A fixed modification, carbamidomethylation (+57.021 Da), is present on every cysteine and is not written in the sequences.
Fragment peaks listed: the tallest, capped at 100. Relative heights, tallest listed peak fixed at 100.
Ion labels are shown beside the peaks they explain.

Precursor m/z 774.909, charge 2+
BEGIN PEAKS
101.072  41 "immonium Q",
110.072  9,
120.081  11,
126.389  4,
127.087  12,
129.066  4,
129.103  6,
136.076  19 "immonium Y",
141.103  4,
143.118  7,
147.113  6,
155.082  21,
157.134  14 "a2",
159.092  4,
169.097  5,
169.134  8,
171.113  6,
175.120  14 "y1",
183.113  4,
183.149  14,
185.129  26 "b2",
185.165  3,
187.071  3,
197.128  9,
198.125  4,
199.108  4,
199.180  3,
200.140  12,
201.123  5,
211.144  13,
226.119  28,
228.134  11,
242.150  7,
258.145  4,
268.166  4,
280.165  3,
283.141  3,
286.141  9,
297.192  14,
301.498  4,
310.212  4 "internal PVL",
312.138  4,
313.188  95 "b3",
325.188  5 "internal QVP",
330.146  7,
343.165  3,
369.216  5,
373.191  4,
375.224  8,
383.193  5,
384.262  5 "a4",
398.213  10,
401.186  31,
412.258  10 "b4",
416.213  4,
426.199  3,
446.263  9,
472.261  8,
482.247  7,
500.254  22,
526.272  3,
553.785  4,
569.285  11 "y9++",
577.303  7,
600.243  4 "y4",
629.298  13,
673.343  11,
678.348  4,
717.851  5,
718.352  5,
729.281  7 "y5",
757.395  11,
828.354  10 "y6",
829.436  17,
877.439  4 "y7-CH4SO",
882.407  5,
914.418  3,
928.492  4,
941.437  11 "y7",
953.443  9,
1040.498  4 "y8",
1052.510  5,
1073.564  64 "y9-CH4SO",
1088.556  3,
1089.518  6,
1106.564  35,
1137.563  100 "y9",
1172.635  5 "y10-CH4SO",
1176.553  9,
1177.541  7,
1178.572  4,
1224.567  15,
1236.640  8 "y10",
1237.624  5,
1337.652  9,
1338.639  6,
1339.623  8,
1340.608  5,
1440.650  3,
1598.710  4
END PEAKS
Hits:
  ALQVPVLVEYM[+15.9949]DR	0.99
Modified residues: oxidation on M11
Formula: C69H113N17O21S
Matched intensity: 43%
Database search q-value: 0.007
Taxon: Gallus gallus
Observed mass: 1547.803 Da
Order taken from the database: A1-L2, Y10-D12

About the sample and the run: Conditions of this sample: organism: Gallus gallus; fraction: high-pH fraction 7. enzyme=trypsin. Tandem mass spectra were obtained on Q Exactive by means of HCD fragmentation.